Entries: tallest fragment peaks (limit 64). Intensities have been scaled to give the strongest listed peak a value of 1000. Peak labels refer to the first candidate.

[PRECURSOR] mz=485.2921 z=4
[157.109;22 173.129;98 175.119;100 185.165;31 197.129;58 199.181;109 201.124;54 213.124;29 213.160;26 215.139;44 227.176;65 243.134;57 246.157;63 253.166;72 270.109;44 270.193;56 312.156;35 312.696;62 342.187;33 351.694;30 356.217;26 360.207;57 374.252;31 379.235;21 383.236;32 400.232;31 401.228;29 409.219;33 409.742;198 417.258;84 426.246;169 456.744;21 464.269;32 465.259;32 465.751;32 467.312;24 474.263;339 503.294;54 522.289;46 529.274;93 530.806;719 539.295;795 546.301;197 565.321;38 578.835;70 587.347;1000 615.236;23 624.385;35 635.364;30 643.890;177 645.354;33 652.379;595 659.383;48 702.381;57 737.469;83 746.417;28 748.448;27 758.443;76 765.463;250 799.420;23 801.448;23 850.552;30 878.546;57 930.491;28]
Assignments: 157.109 y1-H2O | 175.119 y1 | 199.181 internal-II-CO | 215.139 internal-LE-CO | 227.176 internal-II | 243.134 internal-LE | 253.166 b2-NH3 | 270.109 internal-PGD | 270.193 b2 | 351.694 y6-NH3²⁺ | 356.217 internal-LLE | 360.207 y6²⁺ | 383.236 b7²⁺ | 401.228 y7-NH3²⁺ | 409.219 y4-NH3 | 409.742 y7²⁺ | 426.246 y4 | 465.259 y8-H2O²⁺ | 465.751 y8-NH3²⁺ | 474.263 y8²⁺ | 522.289 y9-NH3²⁺ | 530.806 y9²⁺ | 539.295 b5 | 565.321 y5-NH3 | 578.835 y10-NH3²⁺ | 587.347 y10²⁺ | 624.385 a6 | 643.890 y11²⁺ | 652.379 b6 | 702.381 y6-NH3 | 737.469 a7 | 765.463 b7 | 801.448 y7-NH3 | 850.552 a8 | 878.546 b8 | 930.491 y8-NH3
Suggested sequence: LRPGDIILLEVHRPGPR
Match probability: 99%
Chemical formula: C87H148N28O22
Calculated mass: 1937.1323 Da
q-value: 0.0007
From protein: Serine protease (NITINOP_1488, A0A0S4KRT8)
Location: 268-284
Species: Candidatus Nitrospira
Precursor neutral mass: 1937.139 Da
Order not fixed by the main ion series: L1-R2, P3-D5, H12-R13, P14-P16

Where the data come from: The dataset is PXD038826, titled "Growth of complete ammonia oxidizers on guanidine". Sample from Candidatus Nitrospira inopinata. Proteolysis: trypsin. MS/MS on Q Exactive HF, fragmentation by HCD.